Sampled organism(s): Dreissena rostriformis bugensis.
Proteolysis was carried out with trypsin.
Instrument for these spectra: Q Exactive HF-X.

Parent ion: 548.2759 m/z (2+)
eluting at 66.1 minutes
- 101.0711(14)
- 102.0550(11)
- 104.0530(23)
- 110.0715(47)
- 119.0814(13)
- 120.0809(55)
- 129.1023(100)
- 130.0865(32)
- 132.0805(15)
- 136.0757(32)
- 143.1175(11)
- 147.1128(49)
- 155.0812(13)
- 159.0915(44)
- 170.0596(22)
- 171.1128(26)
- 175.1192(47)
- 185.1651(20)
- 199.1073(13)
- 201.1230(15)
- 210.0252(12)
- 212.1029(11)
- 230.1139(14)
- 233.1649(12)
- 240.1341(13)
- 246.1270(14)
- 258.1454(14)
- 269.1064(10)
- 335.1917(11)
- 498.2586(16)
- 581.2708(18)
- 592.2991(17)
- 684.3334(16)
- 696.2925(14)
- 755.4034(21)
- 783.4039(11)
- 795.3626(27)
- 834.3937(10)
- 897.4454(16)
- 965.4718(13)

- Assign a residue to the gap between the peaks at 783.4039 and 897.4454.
  The gap equals 114.0415 and corresponds to asparagine (N), which has a residue mass of 114.0429.

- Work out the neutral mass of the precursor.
  The expression (m/z − 1.00728) × 2 evaluates to 1094.537 Da.

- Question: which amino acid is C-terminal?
  Lysine, i.e. K.

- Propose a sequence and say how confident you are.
  TPNVWYTSK
Confidence: 99%

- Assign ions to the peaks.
    147.11 y1
  335.19 y3
  498.26 y4
  684.33 y5
  783.40 y6
  897.45 y7
  199.11 b2
  129.10 y1-H2O
  130.09 y1-NH3
  581.27 b5-NH3
  171.11 a2
  136.08 imm. Y
  159.09 imm. W